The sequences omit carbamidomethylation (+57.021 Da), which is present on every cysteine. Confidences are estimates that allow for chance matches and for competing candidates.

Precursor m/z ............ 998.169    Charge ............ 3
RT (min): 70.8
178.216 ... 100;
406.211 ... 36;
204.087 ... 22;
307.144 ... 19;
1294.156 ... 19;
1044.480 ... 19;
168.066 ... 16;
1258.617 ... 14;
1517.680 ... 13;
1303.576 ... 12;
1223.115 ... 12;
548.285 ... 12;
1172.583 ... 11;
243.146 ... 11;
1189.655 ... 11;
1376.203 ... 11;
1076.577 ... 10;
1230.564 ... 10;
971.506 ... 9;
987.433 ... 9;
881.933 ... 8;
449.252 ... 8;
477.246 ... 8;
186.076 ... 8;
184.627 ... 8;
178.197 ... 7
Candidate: GGKYAATSQVLLASKDVMQGTDEHVVCK (fairly confident)
Calculated mass: 2991.4794 Da; Matched intensity: 51%; Neutral mass: 2991.485 Da; Stretches of unproven order: G1-K3, S8-L11, A13-K15, D16-V17, M18-Q19, G20-V25, C27-K28
Annotated peaks:
b3	243.146
y2	307.144
b4	406.211
a5	449.252
b5	477.246
b6	548.285
y9	1044.480
b11	1076.577
y21++	1172.583
b12	1189.655
y22++	1223.115
y23++	1258.617
b25++	1294.156
y11	1303.576
y13	1517.680

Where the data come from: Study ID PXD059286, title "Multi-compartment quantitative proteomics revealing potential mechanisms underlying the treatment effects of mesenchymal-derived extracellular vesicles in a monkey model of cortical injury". Sample organism: Macaca mulatta. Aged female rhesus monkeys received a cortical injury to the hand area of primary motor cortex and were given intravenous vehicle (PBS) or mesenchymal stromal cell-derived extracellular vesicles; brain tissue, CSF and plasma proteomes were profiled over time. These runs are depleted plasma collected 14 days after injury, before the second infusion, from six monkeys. Experimental condition: material: depleted plasma; health: cortical injury of primary motor cortex; time: 14 days after injury (before second infusion). Digestion enzyme: trypsin. Fragmentation: HCD; instrument: Orbitrap Fusion Lumos.